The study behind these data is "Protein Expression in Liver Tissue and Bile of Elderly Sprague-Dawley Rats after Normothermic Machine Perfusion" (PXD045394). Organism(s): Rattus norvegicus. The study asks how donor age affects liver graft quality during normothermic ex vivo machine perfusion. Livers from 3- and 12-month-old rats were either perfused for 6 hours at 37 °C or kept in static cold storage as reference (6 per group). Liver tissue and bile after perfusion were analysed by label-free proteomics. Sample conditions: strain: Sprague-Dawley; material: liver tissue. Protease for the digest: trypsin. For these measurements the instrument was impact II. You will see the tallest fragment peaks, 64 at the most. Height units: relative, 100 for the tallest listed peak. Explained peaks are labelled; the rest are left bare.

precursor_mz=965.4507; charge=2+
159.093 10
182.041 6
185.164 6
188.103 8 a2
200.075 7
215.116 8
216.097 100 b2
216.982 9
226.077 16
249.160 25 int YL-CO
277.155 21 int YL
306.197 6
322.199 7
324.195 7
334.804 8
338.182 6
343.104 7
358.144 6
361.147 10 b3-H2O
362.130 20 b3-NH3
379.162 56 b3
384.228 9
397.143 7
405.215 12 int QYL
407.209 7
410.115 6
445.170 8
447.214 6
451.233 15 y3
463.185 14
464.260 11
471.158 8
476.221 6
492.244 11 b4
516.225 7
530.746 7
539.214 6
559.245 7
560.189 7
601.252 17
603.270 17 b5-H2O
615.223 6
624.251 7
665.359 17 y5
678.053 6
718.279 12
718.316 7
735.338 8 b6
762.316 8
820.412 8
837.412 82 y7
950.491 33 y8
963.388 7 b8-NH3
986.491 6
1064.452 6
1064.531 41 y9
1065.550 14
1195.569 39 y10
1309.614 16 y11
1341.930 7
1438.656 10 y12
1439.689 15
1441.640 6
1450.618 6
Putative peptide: SQYLENMNIGDTIEFR
Estimated confidence: very strong
Chemical formula: C83H128N22O29S
Precursor mass error: -3.6 ppm
Taxon: Rattus norvegicus